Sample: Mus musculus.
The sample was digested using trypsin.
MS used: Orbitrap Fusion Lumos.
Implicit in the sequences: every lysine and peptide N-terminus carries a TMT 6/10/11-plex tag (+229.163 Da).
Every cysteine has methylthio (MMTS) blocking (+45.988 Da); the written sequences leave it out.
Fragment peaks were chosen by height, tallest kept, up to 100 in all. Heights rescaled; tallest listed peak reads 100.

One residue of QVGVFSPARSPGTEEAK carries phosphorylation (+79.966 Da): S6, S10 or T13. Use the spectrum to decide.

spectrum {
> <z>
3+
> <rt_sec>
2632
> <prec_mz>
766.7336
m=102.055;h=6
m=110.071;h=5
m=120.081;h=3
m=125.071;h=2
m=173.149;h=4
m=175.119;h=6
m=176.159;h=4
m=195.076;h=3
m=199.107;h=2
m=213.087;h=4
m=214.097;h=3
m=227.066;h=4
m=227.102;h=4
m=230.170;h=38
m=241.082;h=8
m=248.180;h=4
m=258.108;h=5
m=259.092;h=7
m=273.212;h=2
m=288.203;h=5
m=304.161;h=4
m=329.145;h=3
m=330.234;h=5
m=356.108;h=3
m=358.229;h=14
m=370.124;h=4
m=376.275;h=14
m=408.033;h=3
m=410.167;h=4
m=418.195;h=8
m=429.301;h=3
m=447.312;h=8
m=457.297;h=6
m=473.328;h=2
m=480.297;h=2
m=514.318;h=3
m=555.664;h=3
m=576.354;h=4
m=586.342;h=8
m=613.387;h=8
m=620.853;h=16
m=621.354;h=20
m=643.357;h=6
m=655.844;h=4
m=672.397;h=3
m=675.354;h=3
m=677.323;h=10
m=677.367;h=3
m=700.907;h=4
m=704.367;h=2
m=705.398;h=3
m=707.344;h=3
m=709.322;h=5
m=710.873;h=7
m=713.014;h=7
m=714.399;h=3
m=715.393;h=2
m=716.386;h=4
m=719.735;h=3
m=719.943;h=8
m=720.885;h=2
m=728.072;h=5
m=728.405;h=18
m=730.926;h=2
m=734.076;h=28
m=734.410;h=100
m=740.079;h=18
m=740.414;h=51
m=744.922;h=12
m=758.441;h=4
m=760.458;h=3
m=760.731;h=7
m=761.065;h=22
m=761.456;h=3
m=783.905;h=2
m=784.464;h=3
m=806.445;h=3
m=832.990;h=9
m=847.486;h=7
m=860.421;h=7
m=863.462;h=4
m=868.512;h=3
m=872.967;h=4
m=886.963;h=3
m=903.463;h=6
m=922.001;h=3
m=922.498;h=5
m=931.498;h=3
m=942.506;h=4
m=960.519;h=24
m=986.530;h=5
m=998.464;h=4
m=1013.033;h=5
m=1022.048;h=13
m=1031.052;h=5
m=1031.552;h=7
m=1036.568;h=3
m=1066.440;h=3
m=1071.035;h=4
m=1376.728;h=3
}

The answer is S10, corresponding to QVGVFSPARS[Phospho]PGTEEAK. The ions y5 at 806.445, y6 at 863.462 and y7 at 960.519 fit S10 and not T13. With the modification on S10 there is a fit to b9++ at 586.342 and b6 at 847.486; with it on S6 there is not.

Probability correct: 0.99
Assigned peaks: 102.06 is imm. E | 120.08 is imm. F | 230.17 is tag ion | 330.23 is a1 | 358.23 is b1 | 376.28 is y1 | 429.30 is a2 | 447.31 is y2 | 457.30 is b2 | 514.32 is b3 | 576.35 is y3 | 586.34 is b9++ | 613.39 is b4 | 620.85 is b10-H3PO4++ | 621.35 is b10-H3PO4++ isotope | 677.37 is y11-H3PO4++ | 705.40 is y4 | 720.89 is y12-H3PO4++ | 734.08 is prec-H3PO4+++ | 760.46 is b5 | 760.73 is prec-H2O+++ | 761.07 is prec-NH3+++ | 806.45 is y5 | 847.49 is b6 | 863.46 is y6 | 922.00 is y16-H3PO4++ | 922.50 is y16-H3PO4++ isotope | 942.51 is y7-H2O | 960.52 is y7